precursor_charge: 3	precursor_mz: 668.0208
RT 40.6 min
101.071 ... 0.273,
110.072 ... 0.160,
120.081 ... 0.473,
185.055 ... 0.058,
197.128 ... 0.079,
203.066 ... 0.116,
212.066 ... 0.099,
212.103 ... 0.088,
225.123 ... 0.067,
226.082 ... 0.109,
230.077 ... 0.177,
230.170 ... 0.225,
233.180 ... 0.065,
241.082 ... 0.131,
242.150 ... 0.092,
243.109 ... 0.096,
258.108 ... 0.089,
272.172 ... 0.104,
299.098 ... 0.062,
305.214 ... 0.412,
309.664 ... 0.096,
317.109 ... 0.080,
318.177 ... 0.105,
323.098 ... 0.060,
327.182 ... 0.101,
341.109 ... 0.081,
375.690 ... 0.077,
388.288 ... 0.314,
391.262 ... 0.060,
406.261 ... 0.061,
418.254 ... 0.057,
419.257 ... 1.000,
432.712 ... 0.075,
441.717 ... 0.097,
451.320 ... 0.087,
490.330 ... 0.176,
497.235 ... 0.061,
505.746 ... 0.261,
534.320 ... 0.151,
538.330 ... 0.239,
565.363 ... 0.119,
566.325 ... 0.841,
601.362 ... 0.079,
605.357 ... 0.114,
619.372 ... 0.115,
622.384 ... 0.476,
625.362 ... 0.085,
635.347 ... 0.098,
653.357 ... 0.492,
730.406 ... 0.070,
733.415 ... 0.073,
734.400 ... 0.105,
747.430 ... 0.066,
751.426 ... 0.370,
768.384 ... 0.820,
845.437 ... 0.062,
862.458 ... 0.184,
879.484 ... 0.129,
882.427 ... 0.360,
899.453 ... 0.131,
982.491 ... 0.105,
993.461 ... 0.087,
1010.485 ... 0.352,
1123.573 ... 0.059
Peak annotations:
m/z 565.363: y2
m/z 622.384: y3
m/z 751.426: y4
m/z 879.484: y5
m/z 419.257: b1
m/z 566.325: b2
m/z 653.357: b3
m/z 768.384: b4
m/z 882.427: b5
m/z 1010.485: b6
m/z 1123.573: b7
m/z 605.357: y3-NH3
m/z 733.415: y4-H2O
m/z 734.400: y4-NH3
m/z 862.458: y5-NH3
m/z 635.347: b3-H2O
m/z 993.461: b6-NH3
m/z 391.262: a1
m/z 538.330: a2
m/z 625.362: a3
m/z 982.491: a6
m/z 185.055: internal SD-H2O
m/z 203.066: internal SD
m/z 230.077: internal DN
m/z 242.150: internal QL
m/z 243.109: internal NQ
m/z 258.108: internal QE
m/z 299.098: internal SDN-H2O
m/z 317.109: internal SDN
m/z 490.330: internal GK[TMTpro]
m/z 601.362: internal EGK[TMTpro]-H2O
m/z 619.372: internal EGK[TMTpro]
m/z 747.430: internal QEGK[TMTpro]
m/z 101.071: imm(Q)
m/z 120.081: imm(F)
m/z 305.214: intact tag
Candidate: [TMTpro]-NFSDNQLQEGK[TMTpro]N
Est. probability: 99%
Monoisotopic mass: 2001.0413 Da
Explained intensity: 74%
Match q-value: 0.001
Protein's organism: Homo sapiens
Observed mass: 2001.041 Da
Termini: one end was not made by the enzyme
Order not fixed by the main ion series: K11-N12

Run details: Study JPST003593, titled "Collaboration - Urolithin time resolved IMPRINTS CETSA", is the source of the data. Sample species: Homo sapiens. The sample: strain: HEK293; material: cells; fraction: 8. The digestion used trypsin. Tandem mass spectra were obtained on Q Exactive by means of HCD fragmentation.